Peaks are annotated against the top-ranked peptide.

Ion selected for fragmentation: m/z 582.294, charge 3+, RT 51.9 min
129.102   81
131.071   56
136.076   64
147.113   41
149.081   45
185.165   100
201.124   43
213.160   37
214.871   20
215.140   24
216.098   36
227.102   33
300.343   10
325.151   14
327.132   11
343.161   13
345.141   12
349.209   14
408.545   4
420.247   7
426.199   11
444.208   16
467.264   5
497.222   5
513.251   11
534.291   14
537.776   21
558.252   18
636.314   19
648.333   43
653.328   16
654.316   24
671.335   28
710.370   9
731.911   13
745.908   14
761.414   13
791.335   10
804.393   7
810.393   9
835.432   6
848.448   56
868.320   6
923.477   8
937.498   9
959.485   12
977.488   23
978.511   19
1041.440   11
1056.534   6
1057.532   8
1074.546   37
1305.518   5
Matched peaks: 147.113 y1 +K, 349.209 y3 +TT, 420.247 y4 +A, 534.291 y5 +N, 648.333 y6 +N, 761.414 y7 +L, 848.448 y8 +S, 977.488 y9 +E, 1074.546 y10 +P, 537.776 y10 2+, 216.098 b2 +NT, 345.141 b3 +E, 444.208 b4 +V, 558.252 b5 +N, 671.335 b6 +L, 129.102 y1-H2O, 959.485 y9-H2O, 1056.534 y10-H2O, 327.132 b3-H2O, 426.199 b4-H2O, 653.328 b6-H2O, 654.316 b6-NH3, 325.151 int EVN-H2O, 343.161 int EVN, 1057.532 y10-H2O isotope
Rank 1: NTEVNLPESLNNATTK [confident, 99%]
Calculated mass: 1743.8639 Da
Matched intensity: 49%
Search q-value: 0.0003
From protein: Uncharacterized protein (PF3D7_0210900, O96191)
Position in protein: 267-282
Species: Plasmodium falciparum
Neutral mass: 1743.860 Da
Stretches of unproven order: N1-T2

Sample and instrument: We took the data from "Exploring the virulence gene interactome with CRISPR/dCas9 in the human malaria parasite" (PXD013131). The sample is from Plasmodium falciparum 3D7. Peptides were produced with trypsin as the protease. The peptide ions were fragmented by HCD; the mass spectrometer was Q Exactive HF-X.